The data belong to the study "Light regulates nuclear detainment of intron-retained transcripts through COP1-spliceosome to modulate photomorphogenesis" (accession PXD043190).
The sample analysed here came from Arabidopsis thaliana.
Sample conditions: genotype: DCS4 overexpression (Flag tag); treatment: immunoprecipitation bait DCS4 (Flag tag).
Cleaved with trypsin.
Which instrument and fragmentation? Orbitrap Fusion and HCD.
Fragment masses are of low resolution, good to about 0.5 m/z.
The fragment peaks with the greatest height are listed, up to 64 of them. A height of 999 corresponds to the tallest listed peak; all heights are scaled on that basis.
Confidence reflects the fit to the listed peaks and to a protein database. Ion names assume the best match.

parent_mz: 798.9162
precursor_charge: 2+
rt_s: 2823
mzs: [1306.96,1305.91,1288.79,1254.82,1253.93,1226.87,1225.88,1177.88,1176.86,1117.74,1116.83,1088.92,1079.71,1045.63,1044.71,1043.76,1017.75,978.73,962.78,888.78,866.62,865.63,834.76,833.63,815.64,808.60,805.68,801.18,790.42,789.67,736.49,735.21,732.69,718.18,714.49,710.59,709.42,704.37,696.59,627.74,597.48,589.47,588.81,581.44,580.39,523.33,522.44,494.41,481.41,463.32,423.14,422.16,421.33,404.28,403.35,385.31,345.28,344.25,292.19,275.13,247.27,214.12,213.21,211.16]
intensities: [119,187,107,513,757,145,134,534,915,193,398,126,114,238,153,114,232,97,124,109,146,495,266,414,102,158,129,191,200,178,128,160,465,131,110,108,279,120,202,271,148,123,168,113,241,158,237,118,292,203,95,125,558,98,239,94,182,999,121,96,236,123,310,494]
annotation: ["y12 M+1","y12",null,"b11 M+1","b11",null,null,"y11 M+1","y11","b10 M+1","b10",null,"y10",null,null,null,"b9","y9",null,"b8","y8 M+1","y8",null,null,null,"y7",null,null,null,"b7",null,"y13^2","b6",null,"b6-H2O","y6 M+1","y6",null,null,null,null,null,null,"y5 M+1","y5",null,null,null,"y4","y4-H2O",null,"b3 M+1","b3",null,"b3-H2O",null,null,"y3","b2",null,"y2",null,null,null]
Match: KYEPTIGVEVHPLD 0.99
Mods: none
Calculated mass: 1595.8195 Da
Share of listed intensity explained: 62%
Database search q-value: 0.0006
Neutral mass: 1595.818 Da